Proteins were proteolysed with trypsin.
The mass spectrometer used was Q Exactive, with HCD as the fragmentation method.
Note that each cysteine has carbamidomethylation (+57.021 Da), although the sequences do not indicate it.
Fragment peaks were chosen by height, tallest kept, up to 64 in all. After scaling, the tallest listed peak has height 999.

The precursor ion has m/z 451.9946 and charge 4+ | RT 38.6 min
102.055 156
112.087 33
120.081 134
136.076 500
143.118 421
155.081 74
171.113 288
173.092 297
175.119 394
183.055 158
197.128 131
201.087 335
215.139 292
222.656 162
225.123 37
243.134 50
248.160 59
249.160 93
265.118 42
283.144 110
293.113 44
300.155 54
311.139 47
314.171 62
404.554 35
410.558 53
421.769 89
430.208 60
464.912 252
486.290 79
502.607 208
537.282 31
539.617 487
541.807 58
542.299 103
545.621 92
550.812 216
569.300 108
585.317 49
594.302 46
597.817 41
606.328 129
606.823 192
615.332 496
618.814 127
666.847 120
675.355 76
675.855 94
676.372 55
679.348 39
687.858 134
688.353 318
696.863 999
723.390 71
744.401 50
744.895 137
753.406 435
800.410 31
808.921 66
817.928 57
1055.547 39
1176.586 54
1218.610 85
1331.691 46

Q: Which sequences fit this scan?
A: VAELYEEELRELRR, 99%

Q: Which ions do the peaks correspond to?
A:
- imm(E), 102.055
- imm(R-17), 112.087
- imm(Y), 136.076
- a2, 143.118
- b2, 171.113
- internal AE-28, 173.092
- y1, 175.119
- internal AE, 201.087
- internal EL-28, 215.139
- y3(2+), 222.656
- internal EL-18, 225.123
- internal EL, 243.134
- internal YE-28, 265.118
- internal YE, 293.113
- b3, 300.155
- internal AEL, 314.171
- y9(3+), 410.558
- y6(2+), 421.769
- y10(3+), 464.912
- y7(2+), 486.290
- y11(3+), 502.607
- y8-18(2+), 541.807
- y8-17(2+), 542.299
- y12(3+), 545.621
- y8(2+), 550.812
- y13(3+), 569.300
- y9-18(2+), 606.328
- y9-17(2+), 606.823
- y9(2+), 615.332
- y10-18(2+), 687.858
- y10-17(2+), 688.353
- y10(2+), 696.863
- y11-18(2+), 744.401
- y11-17(2+), 744.895
- y11(2+), 753.406
- y12-18(2+), 808.921
- y12(2+), 817.928